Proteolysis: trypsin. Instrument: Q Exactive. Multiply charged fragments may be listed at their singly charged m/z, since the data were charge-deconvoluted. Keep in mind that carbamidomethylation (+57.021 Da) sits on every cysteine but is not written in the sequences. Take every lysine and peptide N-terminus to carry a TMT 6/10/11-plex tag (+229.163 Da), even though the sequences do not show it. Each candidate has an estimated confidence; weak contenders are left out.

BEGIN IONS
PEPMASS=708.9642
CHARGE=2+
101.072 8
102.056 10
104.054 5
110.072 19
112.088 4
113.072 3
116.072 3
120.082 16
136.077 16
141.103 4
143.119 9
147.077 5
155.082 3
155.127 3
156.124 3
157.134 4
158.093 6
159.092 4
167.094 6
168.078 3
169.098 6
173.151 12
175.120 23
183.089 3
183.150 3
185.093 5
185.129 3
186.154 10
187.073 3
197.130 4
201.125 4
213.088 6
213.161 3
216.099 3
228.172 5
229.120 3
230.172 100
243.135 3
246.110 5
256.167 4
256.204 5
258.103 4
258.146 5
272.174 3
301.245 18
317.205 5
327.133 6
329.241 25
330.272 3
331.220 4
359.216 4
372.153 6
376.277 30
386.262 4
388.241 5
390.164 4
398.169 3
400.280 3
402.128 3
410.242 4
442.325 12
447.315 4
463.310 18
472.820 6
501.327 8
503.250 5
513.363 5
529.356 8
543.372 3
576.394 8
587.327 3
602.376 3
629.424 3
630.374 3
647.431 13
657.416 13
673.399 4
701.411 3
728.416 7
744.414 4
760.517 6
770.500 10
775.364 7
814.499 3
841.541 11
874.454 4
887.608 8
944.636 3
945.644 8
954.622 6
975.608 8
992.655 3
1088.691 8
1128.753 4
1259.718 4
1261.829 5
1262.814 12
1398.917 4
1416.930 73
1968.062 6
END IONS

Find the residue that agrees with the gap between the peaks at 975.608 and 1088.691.
It works out to 113.083, which fits leucine or isoleucine (L/I) (residue mass 113.084).

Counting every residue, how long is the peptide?
Residue count: 9.

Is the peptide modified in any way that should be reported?
None.

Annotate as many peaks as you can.
376.28 (y1), 463.31 (y2), 576.39 (y3), 647.43 (y4), 760.52 (y5), 975.61 (y7), 1088.69 (y8), 329.24 (b1), 442.33 (b2), 529.36 (b3), 657.42 (b4), 770.50 (b5), 841.54 (b6), 954.62 (b7), 629.42 (y4-H2O), 301.25 (a1), 1416.93 (p), 101.07 (imm Q), 230.17 (intact tag)

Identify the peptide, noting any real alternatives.
VLSQIAISK
Confidence in the match: 99%
Runners-up: n/a

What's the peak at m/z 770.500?
The m/z 770.500 peak is b5, meaning the first 5 residues (VLSQI), charge 1+.

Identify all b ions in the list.
b1, b2, b3, b4, b5, b6 and b7.

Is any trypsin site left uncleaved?
Count: 0.

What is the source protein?
Serine protein kinase (prkA, Q0K3C7), residues 199 to 207.